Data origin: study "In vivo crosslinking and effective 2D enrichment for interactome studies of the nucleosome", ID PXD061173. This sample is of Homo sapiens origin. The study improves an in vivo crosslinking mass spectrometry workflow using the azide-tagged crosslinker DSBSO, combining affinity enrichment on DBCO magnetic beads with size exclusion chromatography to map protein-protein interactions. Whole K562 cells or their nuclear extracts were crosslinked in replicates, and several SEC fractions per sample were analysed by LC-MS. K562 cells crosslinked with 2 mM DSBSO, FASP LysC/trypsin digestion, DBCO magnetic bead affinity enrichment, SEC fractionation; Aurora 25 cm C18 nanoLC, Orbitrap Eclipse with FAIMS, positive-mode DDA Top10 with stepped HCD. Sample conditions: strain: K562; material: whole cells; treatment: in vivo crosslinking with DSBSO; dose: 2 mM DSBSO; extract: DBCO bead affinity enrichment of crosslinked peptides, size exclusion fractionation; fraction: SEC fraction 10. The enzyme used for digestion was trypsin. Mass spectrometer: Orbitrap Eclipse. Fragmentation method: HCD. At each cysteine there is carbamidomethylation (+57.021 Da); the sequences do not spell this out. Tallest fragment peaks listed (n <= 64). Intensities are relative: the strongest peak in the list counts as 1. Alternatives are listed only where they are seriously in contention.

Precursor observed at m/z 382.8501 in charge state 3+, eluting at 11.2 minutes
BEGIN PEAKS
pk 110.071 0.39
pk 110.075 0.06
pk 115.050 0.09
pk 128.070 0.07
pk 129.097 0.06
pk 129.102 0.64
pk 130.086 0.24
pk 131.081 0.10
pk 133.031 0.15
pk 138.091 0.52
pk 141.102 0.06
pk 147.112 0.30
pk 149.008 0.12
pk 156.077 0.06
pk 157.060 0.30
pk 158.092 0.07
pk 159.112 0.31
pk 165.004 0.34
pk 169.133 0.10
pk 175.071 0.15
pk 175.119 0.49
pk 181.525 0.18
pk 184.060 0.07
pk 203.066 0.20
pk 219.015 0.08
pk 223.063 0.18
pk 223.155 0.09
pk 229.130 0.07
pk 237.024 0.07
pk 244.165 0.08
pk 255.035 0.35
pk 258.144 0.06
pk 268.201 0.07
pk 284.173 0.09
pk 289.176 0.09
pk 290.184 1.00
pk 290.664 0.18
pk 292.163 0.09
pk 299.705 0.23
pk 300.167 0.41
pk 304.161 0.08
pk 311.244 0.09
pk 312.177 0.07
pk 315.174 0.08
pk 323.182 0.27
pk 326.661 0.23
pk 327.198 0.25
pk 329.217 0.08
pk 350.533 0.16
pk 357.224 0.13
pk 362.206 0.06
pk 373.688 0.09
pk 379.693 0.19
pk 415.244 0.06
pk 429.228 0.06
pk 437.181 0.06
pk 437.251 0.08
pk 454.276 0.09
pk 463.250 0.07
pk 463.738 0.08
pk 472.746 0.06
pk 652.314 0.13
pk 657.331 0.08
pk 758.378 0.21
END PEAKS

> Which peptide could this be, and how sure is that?
SDSVTGHTSQK, probability 0.99

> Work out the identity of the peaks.
129.102 [y(1)-H2O] | 138.091 [y(2) 2+] | 110.071 [immonium H] | 147.112 [y(1)] | 130.086 [y(1)-NH3] | 758.378 [y(7)] | 203.066 [b(2)] | 379.693 [y(7) 2+] | 175.071 [a(2)] | 657.331 [y(6)] | 463.738 [y(9)-H2O 2+] | 463.250 [y(4)] | 472.746 [y(9) 2+] | 362.206 [y(3)] | 429.228 [y(8) 2+] | 258.144 [y(2)-NH3]

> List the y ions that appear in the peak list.
y1, y2, y3, y4, y6, y7, y8 and y9.